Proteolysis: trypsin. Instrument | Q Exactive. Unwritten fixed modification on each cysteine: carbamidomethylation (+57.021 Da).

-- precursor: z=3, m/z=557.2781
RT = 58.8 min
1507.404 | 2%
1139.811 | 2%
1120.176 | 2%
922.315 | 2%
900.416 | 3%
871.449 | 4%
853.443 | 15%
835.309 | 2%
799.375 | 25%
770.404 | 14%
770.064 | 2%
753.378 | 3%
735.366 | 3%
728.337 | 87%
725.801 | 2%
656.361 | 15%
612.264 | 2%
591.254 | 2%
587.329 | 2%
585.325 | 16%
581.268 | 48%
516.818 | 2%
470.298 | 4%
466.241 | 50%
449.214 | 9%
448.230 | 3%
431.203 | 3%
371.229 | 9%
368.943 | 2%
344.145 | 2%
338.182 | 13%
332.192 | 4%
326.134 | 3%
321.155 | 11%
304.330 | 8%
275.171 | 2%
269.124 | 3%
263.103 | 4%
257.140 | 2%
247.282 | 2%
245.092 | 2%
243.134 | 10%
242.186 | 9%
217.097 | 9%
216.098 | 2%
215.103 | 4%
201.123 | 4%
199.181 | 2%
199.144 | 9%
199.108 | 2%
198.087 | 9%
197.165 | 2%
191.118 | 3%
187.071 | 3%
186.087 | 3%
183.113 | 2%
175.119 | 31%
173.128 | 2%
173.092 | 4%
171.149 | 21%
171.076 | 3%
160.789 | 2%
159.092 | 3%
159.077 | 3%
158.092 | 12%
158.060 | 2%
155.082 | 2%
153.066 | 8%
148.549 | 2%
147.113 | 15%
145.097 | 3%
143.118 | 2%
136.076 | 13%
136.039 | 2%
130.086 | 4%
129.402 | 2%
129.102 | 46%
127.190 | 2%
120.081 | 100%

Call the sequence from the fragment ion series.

A precursor at m/z 557.2781 with charge 3+ means a neutral mass of 1668.812 Da.

Stepping through the y ions from the C-terminus, beginning from water plus a proton (19.018):
y1 175.119: +156.101 = R
y2 338.182: +163.063 = Y
y3 466.241: +128.059 = Q
y4 581.268: +115.027 = D
y5 728.337: +147.069 = F
y6 799.375: +71.038 = A
y7 900.416: +101.041 = T
From the final y ion to the full peptide (MH+): 769.40 = a stretch of undetermined residues

Series: b; read from: N-terminus; start: a proton (1.007):
b2 242.186: +241.179 = tentatively K + L/I, order unknown
b3 371.229: +129.043 = E
b4 470.298: +99.069 = V
b5 585.325: +115.027 = D
b6 656.361: +71.036 = A
b7 770.404: +114.043 = N
b8 871.449: +101.045 = T

Combined: (241.179 Da)EVDANTAFDQYR. These steps give only the mass of each gap.

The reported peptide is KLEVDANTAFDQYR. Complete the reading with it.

- KL: calculated 241.179, observed 241.179
The peptide's calculated mass is 1668.811 Da.

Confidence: confident
Assigned peaks: 175.119 -> y1 +R, 338.182 -> y2 +Y, 466.241 -> y3 +Q, 581.268 -> y4 +D, 728.337 -> y5 +F, 799.375 -> y6 +A, 900.416 -> y7 +T, 242.186 -> b2 +KL, 371.229 -> b3 +E, 470.298 -> b4 +V, 585.325 -> b5 +D, 656.361 -> b6 +A, 770.404 -> b7 +N, 871.449 -> b8 +T, 158.092 -> y1-NH3, 321.155 -> y2-NH3, 448.230 -> y3-H2O, 449.214 -> y3-NH3, 753.378 -> b7-NH3, 853.443 -> b8-H2O, 145.097 -> internal TA-CO, 155.082 -> internal TA-H2O, 159.077 -> internal DA-CO, 173.092 -> internal TA, 186.087 -> internal AN, 187.071 -> internal DA, 198.087 -> internal NT-H2O, 215.103 -> internal VD, 216.098 -> internal NT, 243.134 -> internal LE, 263.103 -> internal FD, 326.134 -> internal EVD-H2O, 344.145 -> internal EVD, 120.081 -> imm(F), 136.076 -> imm(Y)